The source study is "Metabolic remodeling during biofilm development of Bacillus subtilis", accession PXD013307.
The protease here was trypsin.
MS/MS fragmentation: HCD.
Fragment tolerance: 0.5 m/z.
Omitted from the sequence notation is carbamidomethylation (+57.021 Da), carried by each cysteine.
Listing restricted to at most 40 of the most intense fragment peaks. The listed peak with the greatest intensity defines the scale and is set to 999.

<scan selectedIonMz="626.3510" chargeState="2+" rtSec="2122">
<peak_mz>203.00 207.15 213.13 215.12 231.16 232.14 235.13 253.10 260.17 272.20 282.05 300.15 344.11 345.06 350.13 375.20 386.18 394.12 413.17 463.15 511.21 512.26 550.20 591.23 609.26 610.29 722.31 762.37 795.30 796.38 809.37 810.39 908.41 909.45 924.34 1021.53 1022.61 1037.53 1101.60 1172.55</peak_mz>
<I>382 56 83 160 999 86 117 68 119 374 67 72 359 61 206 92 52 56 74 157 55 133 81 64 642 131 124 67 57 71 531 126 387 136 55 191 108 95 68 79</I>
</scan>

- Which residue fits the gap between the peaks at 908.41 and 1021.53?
  The separation is 113.12, consistent with leucine or isoleucine (L/I) at residue mass 113.08.

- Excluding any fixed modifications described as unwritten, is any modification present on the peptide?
  No, none to report.

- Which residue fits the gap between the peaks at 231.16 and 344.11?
  The spacing comes out at 112.95. That corresponds to leucine or isoleucine (L/I), residue mass 113.08.

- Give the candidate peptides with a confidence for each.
  TEIVSLPHDIK
Est. probability: 0.99
Other possibilities: none

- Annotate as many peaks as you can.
  203.00 a2; 213.13 b2-H2O; 231.16 b2; 260.17 y2; 344.11 b3; 375.20 y3; 511.21 y9(2+); 512.26 y4; 591.23 y5-H2O; 609.26 y5; 610.29 y5 13C; 722.31 y6; 809.37 y7; 810.39 y7 13C; 908.41 y8; 909.45 y8 13C; 1021.53 y9; 1022.61 y9 13C

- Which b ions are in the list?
  b2 and b3.

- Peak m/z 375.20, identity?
  For m/z 375.20, the assignment is y3: the last 3 residues (DIK), charge 1+.

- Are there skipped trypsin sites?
  None.